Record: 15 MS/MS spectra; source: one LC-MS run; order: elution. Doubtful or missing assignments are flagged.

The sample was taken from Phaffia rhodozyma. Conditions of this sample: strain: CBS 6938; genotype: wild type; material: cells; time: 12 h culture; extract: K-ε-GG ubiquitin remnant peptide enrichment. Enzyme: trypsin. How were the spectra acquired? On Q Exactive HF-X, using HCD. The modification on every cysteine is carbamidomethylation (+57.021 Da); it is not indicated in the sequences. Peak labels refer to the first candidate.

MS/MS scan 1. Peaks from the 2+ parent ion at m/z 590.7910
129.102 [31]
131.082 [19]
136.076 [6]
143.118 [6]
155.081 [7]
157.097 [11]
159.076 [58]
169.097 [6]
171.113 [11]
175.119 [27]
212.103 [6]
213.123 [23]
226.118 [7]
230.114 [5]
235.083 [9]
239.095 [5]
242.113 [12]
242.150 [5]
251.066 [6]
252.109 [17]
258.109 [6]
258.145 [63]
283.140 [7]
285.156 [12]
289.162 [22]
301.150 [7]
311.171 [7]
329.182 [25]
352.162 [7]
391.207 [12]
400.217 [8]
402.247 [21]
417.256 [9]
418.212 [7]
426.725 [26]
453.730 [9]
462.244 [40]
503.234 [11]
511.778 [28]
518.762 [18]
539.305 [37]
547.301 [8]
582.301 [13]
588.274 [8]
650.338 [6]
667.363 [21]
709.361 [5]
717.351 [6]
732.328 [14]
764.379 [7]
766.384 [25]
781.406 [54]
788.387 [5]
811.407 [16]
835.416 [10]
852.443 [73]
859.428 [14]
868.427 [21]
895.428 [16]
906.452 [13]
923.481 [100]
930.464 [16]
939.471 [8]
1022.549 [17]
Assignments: y1 +R 175.12, y2 +K[GG] 417.26, y4 +YE 709.36, y5 +G 766.38, y6 +E 895.43, b2 +GV 157.10, b3 +Q 285.16, b8++ 503.23, a2 129.10, imm Y 136.08
Possible sequences: {"GVQEGYEK[GG]R isolated at M+1": 0.70}

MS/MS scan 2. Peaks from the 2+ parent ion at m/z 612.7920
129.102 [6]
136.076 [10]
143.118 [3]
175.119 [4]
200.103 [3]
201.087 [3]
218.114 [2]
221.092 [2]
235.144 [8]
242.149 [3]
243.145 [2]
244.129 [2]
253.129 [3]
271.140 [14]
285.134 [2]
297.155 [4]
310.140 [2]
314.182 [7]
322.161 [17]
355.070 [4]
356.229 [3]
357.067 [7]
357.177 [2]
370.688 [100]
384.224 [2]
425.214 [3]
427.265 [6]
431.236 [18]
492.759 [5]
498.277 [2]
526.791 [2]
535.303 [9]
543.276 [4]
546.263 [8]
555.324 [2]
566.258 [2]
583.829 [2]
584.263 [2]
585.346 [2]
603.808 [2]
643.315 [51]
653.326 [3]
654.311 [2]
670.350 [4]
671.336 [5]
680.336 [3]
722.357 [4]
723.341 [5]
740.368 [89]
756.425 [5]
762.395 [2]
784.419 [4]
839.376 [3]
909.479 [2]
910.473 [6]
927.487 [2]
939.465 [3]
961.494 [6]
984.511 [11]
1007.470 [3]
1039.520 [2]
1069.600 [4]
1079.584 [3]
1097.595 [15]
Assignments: y2 +QA 218.11, y7 722.36, b2 +YG 221.09, b8 839.38, b10 +PA 1007.47, y2-H2O 200.10, y2-NH3 201.09, y3-H2O 271.14, imm Y 136.08
Possible sequences: {"YGANPHQAPAQA": 0.50}

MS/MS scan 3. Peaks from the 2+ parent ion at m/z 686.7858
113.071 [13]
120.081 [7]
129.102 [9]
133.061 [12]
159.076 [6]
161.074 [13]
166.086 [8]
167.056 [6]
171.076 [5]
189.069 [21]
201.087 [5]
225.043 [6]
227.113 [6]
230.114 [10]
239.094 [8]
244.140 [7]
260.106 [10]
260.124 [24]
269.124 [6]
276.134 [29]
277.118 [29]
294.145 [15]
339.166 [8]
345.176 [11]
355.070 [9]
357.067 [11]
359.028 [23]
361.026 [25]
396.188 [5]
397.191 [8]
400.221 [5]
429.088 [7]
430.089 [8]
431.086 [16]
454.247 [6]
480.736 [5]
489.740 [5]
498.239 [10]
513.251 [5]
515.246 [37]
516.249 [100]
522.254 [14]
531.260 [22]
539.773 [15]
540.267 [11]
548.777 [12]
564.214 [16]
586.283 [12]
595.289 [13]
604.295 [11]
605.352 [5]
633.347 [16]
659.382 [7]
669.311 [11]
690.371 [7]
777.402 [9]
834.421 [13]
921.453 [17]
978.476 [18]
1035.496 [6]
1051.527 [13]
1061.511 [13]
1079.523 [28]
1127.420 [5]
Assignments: y1 +N 133.06, b2 +GM 189.07, b3 +A 260.11, b10 1127.42, b10++ 564.21, a2 161.07
Possible sequences: {"GMAEGYHHDELN": 0.35}

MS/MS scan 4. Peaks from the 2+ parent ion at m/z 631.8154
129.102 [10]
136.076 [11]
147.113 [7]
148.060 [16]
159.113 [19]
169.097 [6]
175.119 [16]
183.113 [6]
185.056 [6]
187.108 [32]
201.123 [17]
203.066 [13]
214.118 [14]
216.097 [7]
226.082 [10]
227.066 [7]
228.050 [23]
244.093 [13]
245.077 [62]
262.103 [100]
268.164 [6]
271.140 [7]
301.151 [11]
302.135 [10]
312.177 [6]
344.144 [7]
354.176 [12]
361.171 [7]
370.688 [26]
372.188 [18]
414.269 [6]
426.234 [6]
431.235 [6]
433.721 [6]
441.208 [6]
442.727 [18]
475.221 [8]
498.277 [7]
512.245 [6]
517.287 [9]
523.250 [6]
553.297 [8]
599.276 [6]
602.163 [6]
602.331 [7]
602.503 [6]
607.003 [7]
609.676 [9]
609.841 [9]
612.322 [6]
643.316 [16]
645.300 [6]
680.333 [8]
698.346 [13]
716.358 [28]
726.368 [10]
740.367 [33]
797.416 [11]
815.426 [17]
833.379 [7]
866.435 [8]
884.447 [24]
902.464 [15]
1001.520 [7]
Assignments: y1 +E 148.06, y2 +N 262.10, y3 +V 361.17, b2 +EK[GG] 372.19, b6 716.36, b7 +V 815.43, b8 +S 902.46, b9 +V 1001.52, y2-H2O 244.09, y2-NH3 245.08, y3-NH3 344.14, b2-H2O 354.18, b3-H2O 441.21, b4-H2O 512.25, b5-H2O 599.28, b6-H2O 698.35, b7-H2O 797.42, b8-H2O 884.45, b8-H2O++ 442.73, SV-CO internal 159.11, SV-H2O internal 169.10, SV internal 187.11, VN internal 214.12, SVN internal 301.15
Possible sequences: {"EK[GG]SASVVSVNE": 0.99}
Molecular formula: C51H87N15O22
Share of listed intensity explained: 55%
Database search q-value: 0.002
Protein: Uncharacterized conserved protein (A0A0F7SU80)

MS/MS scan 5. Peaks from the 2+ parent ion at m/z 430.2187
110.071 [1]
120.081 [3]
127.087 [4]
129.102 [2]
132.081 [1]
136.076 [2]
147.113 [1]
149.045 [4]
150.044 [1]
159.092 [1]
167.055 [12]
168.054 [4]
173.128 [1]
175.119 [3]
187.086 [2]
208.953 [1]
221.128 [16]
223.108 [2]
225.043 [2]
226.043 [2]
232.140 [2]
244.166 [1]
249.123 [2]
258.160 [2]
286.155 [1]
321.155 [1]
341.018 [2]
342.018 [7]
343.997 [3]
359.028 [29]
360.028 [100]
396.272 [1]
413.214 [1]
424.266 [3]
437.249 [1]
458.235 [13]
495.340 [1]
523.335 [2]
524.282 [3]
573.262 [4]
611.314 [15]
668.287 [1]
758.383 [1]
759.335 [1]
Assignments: y1 +R 175.12, y3 +VY 437.25, y4 +S 524.28, y5 +S 611.31, y6 +F 758.38, b2 +TF 249.12, y2-NH3 321.16, a2 221.13, imm F 120.08, imm Y 136.08
Possible sequences: {"TFSSVYR": 0.90}
Molecular formula: C39H58N10O12
Share of listed intensity explained: 18%
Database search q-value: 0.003
Protein: 40S ribosomal protein S7 (A0A0F7SW97)

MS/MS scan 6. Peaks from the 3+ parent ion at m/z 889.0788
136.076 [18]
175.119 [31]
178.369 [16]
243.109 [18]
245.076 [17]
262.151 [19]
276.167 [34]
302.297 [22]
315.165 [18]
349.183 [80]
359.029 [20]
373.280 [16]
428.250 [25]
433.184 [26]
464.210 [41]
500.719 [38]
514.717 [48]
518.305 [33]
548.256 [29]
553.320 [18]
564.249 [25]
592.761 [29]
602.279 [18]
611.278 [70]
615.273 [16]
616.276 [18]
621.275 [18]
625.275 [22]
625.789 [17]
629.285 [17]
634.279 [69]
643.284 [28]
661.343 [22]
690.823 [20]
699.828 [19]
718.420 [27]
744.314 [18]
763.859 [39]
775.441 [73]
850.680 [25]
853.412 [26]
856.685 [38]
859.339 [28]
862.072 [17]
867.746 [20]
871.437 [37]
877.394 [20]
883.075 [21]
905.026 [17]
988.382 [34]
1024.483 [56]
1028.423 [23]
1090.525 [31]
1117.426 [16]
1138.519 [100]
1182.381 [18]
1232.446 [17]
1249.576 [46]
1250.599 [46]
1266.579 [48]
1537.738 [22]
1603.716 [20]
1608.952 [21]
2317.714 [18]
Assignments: y1 +R 175.12, y2 +S 262.15, y3 +S 349.18, y4 +D 464.21, y5 +F 611.28, y6 +K[GG] 853.41, y8 +GN 1024.48, y9 +N 1138.52, y10 +Q 1266.58, y13 +GTL 1537.74, b8++ 433.18, b9 +Y 1028.42, b9++ 514.72, b10++ +V 564.25, b11++ +G 592.76, b12++ +T 643.28, b13++ +L 699.83, b14++ +Q 763.86, y10-NH3++ 625.28, b12-H2O++ 634.28, b13-H2O++ 690.82, p-NH3+++ 883.08, QN internal 243.11, imm Y 136.08
Possible sequences: {"AGDTVHM[Oxidation]HYVGTLQNGNK[GG]FDSSR isolated at M+1": 0.95}
Molecular formula: C111H170N36O39S
Share of listed intensity explained: 47%
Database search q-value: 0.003
Protein: peptidylprolyl isomerase (A0A0F7SY40)

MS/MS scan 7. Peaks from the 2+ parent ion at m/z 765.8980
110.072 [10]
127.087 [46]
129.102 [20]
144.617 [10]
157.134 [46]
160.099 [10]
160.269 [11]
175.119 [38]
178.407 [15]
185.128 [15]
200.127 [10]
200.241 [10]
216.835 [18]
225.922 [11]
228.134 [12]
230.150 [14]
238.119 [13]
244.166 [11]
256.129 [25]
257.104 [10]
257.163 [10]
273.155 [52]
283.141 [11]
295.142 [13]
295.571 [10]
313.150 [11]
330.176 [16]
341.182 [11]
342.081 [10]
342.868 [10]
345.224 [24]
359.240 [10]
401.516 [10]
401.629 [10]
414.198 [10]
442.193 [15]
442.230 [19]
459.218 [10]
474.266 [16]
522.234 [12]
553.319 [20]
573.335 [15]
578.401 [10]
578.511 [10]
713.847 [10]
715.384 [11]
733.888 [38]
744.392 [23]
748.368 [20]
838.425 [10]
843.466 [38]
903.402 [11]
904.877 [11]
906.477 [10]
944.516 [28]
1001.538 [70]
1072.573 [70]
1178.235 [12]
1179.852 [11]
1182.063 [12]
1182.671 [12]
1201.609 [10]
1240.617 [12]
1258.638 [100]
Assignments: y1 +R 175.12, y3 +AV 345.22, y4 +E 474.27, y5 +V 573.34, y8 +GNV 843.47, y9 +T 944.52, y10 +G 1001.54, y11 +A 1072.57, y12 +E 1201.61, y13 +G 1258.64, b2 +[Carbamyl]-TK 273.16, b3 +G 330.18, b4 +E 459.22, y2-NH3 257.16, y13-H2O 1240.62, b2-NH3 256.13, b3-NH3 313.15, b4-NH3 442.19, NVVE internal 442.23
Possible sequences: {"[Carbamyl]-TKGEAGTGNVVEAVR": 0.85}
Molecular formula: C62H107N21O24
Share of listed intensity explained: 48%
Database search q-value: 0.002
Protein: pyridoxal 5'-phosphate synthase (glutamine hydrolyzing) (A0A0F7SIU1)

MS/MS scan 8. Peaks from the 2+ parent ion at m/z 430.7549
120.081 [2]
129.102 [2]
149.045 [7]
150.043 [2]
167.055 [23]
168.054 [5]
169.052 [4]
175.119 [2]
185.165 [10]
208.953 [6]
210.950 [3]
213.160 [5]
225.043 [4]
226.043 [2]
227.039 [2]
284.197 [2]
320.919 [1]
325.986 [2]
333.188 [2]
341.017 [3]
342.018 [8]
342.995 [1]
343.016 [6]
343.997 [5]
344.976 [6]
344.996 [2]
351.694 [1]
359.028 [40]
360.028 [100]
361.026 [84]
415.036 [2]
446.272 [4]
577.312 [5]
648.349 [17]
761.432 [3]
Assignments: y1 +R 175.12, y3 +AS 333.19, y4 +I 446.27, y5 +M 577.31, y6 +A 648.35, y7 +L 761.43, b2 +VL 213.16, b3 +A 284.20, a2 185.17
Possible sequences: {"VLAMIASR": 0.90}
Molecular formula: C37H69N11O10S
Share of listed intensity explained: 13%
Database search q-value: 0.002
Protein: 40S ribosomal protein S8 (A0A0F7SIM7)

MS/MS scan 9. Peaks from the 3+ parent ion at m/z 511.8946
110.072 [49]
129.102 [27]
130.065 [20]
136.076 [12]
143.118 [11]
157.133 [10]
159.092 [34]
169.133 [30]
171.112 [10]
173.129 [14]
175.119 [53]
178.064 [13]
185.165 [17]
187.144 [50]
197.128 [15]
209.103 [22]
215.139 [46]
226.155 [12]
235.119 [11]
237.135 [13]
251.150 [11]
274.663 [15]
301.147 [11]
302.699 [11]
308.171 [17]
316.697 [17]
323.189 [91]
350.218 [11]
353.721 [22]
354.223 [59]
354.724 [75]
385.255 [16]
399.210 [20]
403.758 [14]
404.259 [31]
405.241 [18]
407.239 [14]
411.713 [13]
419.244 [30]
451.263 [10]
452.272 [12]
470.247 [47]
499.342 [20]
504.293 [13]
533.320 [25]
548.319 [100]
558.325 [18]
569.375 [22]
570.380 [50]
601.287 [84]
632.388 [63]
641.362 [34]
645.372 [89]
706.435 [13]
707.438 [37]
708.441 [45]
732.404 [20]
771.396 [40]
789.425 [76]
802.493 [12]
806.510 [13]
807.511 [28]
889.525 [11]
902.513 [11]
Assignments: y1 +R 175.12, y3 +SH 399.21, y4 +A 470.25, y5 +M 601.29, y5++ 301.15, y7 +GI 771.40, imm H 110.07, imm W 159.09
Possible sequences: {"CQSNSWGIMASHR": 0.85}
Molecular formula: C62H96N22O20S2
Share of listed intensity explained: 18%
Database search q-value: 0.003
Protein: phosphopyruvate hydratase (A0A0F7SMS0)

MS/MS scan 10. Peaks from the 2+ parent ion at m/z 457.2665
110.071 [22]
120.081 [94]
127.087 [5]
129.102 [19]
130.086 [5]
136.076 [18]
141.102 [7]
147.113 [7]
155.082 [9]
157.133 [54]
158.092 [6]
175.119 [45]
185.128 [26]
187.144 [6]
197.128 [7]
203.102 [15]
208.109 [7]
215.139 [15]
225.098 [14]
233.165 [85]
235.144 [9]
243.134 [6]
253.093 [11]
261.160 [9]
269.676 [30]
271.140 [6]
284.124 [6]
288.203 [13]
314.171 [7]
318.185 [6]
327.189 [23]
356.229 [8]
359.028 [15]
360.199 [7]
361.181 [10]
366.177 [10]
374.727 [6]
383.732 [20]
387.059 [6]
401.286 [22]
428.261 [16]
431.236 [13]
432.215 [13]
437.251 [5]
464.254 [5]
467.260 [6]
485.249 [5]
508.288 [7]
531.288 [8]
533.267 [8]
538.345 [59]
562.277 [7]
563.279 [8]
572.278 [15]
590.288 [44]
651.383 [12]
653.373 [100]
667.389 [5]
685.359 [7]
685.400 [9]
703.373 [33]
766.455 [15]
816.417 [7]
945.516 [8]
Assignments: y1 +R 175.12, y2 +L 288.20, y3 +L 401.29, y4 +H 538.35, y4++ 269.68, y5 +D 653.37, y5++ 327.19, y6 +I 766.46, y6++ 383.73, b2 +FI 261.16, y1-NH3 158.09, y5-H2O++ 318.19, y6-H2O++ 374.73, a2 233.17, DH-CO internal 225.10, DH internal 253.09, IDH internal 366.18, imm H 110.07, imm F 120.08
Possible sequences: {"FIDHLLR": 0.99}
Molecular formula: C43H68N12O10
Share of listed intensity explained: 53%
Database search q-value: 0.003

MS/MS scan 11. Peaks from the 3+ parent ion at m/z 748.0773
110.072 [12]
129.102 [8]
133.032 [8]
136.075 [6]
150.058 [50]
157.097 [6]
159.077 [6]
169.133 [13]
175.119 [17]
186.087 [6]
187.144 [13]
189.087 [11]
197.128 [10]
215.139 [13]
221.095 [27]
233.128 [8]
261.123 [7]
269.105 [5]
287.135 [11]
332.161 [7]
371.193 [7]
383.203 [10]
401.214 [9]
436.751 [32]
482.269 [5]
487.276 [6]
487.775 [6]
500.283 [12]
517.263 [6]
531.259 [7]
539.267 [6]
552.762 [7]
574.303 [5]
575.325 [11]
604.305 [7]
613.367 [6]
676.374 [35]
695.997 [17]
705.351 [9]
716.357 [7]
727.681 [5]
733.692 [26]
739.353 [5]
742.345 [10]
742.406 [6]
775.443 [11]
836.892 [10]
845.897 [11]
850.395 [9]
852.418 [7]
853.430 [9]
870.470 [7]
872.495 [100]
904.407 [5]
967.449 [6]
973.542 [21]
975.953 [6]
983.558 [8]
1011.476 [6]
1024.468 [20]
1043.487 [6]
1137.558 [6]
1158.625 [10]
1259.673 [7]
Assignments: y1 +R 175.12, y4 +SK[GG]A 575.33, y5 +T 676.37, y6 +V 775.44, y7 +P 872.50, y7++ 436.75, y8 +T 973.54, y8++ 487.28, y10 +GQ 1158.63, y11 +T 1259.67, b2 +AS 159.08, b3 +K[GG] 401.21, b4 +V 500.28, b5 +L 613.37, b6 +E 742.41, b7 +Q 870.47, b8 +L 983.56, b3-H2O 383.20, b4-H2O 482.27, PV-CO internal 169.13, GQ internal 186.09, LT-CO internal 187.14, TS internal 189.09, PV internal 197.13, LT internal 215.14, TGQ internal 287.14, LEQ internal 371.19, y8++ M+1 487.78
Possible sequences: {"ASK[GG]VLEQLTGQTPVTSK[GG]AR": 0.90}
Molecular formula: C94H164N30O33
Share of listed intensity explained: 53%
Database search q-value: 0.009
Protein: 60s ribosomal protein l11 (A0A0F7SPJ2)

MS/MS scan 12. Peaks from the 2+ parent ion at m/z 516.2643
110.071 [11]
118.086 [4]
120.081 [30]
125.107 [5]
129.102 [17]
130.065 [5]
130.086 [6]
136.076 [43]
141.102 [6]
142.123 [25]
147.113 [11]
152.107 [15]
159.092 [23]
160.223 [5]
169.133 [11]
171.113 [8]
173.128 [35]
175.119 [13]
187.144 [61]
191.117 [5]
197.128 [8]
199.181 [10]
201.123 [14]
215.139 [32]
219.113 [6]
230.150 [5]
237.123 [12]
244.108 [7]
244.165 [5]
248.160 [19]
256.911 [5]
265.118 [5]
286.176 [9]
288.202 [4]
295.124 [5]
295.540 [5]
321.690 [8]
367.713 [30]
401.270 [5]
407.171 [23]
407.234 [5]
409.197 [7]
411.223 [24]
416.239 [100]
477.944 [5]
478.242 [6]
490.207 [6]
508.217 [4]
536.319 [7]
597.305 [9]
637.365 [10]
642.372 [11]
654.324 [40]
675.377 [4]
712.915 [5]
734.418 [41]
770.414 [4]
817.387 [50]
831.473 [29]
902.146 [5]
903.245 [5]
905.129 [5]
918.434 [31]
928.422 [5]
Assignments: y1 +K 147.11, y2 +T 248.16, y3 +Y 411.22, y4 +W 597.31, y5 +G 654.32, y6 +Y 817.39, y6++ 409.20, y7 +T 918.43, b2 +LT 215.14, y1-H2O 129.10, y1-NH3 130.09, y2-H2O 230.15, b2-H2O 197.13, a2 187.14, YGW internal 407.17, TYGW internal 508.22, imm Y 136.08, imm W 159.09
Possible sequences: {"LTYGWYTK": 0.99}
Molecular formula: C51H70N10O13
Share of listed intensity explained: 42%
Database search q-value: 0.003
Protein: Acetyl-CoA hydrolase (A0A0F7SFX9)

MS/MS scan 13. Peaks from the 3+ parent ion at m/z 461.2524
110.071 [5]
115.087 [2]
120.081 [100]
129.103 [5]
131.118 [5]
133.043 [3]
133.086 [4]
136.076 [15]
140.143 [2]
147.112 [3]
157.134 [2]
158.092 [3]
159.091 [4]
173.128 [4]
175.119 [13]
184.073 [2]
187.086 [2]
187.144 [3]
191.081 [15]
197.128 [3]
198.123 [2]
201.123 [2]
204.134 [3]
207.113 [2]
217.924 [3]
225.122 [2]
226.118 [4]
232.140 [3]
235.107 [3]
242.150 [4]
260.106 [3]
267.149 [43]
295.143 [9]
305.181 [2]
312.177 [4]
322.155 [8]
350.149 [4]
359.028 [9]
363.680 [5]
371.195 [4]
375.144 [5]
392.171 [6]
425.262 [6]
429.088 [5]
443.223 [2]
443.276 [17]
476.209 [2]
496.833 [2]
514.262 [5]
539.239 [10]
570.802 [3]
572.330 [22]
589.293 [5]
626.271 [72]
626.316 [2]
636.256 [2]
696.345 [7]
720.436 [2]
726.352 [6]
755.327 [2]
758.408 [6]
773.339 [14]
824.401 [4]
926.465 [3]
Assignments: y1 +R 175.12, y4 +DAD 476.21, y5 +L 589.29, y6 +H 726.35, y6++ 363.68, y8 +SL 926.47, y9++ +T 514.26, y10++ +I 570.80, b2 +LQ 242.15, y1-NH3 158.09, y11-NH3++ 626.32, b2-NH3 225.12, imm H 110.07
Possible sequences: {"LQITSLHLDADR": 0.90}
Molecular formula: C59H100N18O20
Share of listed intensity explained: 11%
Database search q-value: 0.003
Protein: Ribosomal protein l24 (A0A0F7SYS0)

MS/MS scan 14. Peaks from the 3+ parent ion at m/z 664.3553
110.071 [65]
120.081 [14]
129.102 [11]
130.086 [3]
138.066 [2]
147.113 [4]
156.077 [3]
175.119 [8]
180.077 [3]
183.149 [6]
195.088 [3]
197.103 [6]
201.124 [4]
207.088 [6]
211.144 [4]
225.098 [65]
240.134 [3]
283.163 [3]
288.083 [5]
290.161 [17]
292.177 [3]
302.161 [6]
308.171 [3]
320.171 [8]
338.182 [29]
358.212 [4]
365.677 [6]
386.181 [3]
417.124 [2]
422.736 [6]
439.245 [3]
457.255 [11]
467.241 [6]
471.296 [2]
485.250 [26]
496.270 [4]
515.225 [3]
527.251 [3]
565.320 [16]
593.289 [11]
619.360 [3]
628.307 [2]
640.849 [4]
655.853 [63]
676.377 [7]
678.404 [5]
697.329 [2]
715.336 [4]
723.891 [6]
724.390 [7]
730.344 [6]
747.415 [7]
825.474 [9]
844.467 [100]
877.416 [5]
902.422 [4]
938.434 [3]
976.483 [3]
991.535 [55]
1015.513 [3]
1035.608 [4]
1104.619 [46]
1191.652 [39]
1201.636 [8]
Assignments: y1 +R 175.12, y5 565.32, y5++ 283.16, y6 +L 678.40, y7 +F 825.47, y9 +PI 1035.61, b3 +TFH 386.18, b4 +E 515.23, b5 +L 628.31, b6 +S 715.34, b10++ 527.25, b6-H2O 697.33, b9-H2O 938.43, PIF internal 358.21, PIFL internal 471.30, imm H 110.07, imm F 120.08
Possible sequences: {"TFHELSPGSPIFLPHGVR": 0.98}
Molecular formula: C93H139N25O24
Share of listed intensity explained: 19%
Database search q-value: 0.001
Protein: Probable threonine--tRNA ligase, cytoplasmic (A0A0F7SQQ8)

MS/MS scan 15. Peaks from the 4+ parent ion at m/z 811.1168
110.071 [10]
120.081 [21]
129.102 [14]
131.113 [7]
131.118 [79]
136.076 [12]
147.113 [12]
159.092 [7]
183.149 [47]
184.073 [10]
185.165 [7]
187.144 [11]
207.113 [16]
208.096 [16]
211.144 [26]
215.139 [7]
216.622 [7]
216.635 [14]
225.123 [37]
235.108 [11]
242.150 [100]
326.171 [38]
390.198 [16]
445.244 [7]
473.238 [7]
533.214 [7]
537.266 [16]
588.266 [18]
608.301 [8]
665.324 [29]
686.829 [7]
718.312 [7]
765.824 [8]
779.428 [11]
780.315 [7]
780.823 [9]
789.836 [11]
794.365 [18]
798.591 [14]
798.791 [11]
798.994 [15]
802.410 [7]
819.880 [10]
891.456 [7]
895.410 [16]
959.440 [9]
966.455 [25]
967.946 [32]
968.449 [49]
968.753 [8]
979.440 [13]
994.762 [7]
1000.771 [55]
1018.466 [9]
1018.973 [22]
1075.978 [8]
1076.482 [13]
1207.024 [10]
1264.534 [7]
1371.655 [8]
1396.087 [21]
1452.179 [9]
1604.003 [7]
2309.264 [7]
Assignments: y1 +K 147.11, y4 +GGE 390.20, y5 +F 537.27, y6 +A 608.30, y7 +G 665.32, y8 +E 794.37, y9 +T 895.41, y10 +A 966.46, y12 +YK[GG] 1371.66, y17++ 967.95, y18++ +T 1018.47, y19++ +D 1075.98, b2 +LQ 242.15, y1-H2O 129.10, y17-NH3++ 959.44, b2-NH3 225.12, PLD internal 326.17, PLDF internal 473.24, PLDFD internal 588.27, imm H 110.07, imm F 120.08, imm Y 136.08, y17++ M+1 968.45, y18++ M+1 1018.97, y19++ M+1 1076.48
Possible sequences: {"LQPLDFDNM[Oxidation]DTPAEHEYK[GG]ATEGAFGGEK isolated at M+1": 0.80, "LQPLDFDN[Deamidated]M[Oxidation]DTPAEHEYK[GG]ATEGAFGGEK": 0.05}
Protein: CTX-RELATED TYPE I TRANSMEMBRANE PROTEIN (A0A0F7SG80)